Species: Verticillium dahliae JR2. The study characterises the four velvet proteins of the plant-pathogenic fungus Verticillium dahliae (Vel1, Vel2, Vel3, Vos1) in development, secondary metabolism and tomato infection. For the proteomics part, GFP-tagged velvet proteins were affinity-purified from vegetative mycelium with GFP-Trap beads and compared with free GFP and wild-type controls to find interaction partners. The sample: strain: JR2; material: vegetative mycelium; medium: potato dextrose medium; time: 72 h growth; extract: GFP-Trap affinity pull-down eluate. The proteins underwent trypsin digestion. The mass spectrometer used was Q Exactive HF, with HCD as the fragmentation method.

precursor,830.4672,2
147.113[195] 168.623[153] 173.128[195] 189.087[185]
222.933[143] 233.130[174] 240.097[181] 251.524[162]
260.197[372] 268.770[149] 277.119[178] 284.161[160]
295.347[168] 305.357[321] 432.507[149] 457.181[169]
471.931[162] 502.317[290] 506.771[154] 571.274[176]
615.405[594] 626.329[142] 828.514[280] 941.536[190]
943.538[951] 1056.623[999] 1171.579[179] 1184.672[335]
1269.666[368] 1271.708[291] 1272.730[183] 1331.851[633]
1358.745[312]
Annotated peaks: y1 +K at 147.113, y2 +L at 260.197, y4 +EI at 502.317, y5 +L at 615.405, y7 +NV at 828.514, y8 +D at 943.538, y9 +L at 1056.623, y10 +Q at 1184.672, y11 +S at 1271.708, y12 +S at 1358.745, b3-H2O at 284.161, a2 at 173.128, int ST at 189.087
Possible sequences:
1) ISTSSQLDNVLEILK	99%
Elemental formula: C72H126N18O26
Monoisotopic mass: 1658.9091 Da
Precursor error: +6.5 ppm
Intensity explained: 56%
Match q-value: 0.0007
Taxon: Verticillium dahliae
Observed mass: 1658.920 Da
Order not fixed by the main ion series: I1-T3, N9-V10, E12-I13